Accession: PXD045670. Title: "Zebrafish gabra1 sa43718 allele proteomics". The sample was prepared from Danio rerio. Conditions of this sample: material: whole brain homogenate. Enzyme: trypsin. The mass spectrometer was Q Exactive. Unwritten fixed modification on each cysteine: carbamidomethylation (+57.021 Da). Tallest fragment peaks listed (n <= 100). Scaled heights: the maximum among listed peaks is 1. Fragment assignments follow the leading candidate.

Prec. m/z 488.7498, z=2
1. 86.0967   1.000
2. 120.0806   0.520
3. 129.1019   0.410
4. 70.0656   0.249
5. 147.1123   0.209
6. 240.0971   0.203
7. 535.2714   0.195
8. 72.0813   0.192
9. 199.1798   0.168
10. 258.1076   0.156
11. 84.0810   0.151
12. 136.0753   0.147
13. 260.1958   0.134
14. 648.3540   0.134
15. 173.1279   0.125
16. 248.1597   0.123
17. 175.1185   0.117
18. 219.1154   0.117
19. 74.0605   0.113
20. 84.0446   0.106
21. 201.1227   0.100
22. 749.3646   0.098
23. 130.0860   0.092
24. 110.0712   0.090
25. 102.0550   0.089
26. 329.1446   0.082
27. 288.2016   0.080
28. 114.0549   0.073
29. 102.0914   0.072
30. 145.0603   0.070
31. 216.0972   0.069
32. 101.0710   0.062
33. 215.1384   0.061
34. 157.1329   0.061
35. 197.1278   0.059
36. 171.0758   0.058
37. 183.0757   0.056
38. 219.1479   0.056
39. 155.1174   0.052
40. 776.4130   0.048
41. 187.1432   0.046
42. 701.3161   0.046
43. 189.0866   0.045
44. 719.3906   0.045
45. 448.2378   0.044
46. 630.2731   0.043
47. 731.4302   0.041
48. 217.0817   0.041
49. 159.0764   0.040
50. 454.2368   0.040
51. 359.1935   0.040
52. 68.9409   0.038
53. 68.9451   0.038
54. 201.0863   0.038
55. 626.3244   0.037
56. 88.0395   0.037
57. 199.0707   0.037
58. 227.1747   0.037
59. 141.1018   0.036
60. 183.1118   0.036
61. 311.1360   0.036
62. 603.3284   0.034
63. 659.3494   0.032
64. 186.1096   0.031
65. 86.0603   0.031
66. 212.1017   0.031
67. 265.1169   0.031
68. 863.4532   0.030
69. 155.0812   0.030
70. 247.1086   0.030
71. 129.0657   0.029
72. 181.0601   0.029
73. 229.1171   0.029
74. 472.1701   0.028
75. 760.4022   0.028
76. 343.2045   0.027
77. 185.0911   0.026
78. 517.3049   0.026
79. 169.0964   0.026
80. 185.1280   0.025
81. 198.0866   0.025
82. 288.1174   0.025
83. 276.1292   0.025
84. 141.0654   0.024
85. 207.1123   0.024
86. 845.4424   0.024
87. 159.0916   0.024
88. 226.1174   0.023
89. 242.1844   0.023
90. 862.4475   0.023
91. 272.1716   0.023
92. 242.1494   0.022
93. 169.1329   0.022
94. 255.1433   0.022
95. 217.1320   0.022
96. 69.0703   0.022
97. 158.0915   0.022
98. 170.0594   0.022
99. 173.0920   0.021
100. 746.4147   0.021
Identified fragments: 147.1123 -> y(1) +K, 248.1597 -> y(2) +T, 448.2378 -> y(4) +AE, 535.2714 -> y(5) +S, 648.3540 -> y(6) +I, 719.3906 -> y(7) +A, 776.4130 -> y(8) +G, 114.0549 -> b(1) +[Acetyl]-A, 201.0863 -> b(2) +S, 258.1076 -> b(3) +G, 329.1446 -> b(4) +A, 129.1019 -> y(1)-H2O, 130.0860 -> y(1)-NH3, 359.1935 -> y(3)-H2O, 183.0757 -> b(2)-H2O, 240.0971 -> b(3)-H2O, 311.1360 -> b(4)-H2O, 86.0603 -> a(1), 173.0920 -> a(2), 198.0866 -> internal SGA-H2O, 216.0972 -> internal SGA, 242.1494 -> internal GAI, 288.1174 -> internal SAE, 74.0605 -> imm T, 84.0446 -> imm E-H2O, 84.0810 -> imm K-NH3, 86.0967 -> imm L/I, 102.0550 -> imm E
Call: [Acetyl]-ASGAISAETK - confident
Modified residues: acetylation on the N-terminus; Chemical formula: C40H69N11O17; Precursor mass error: -2.3 ppm; Explained intensity: 46%; Cleavages seen: 8 of 9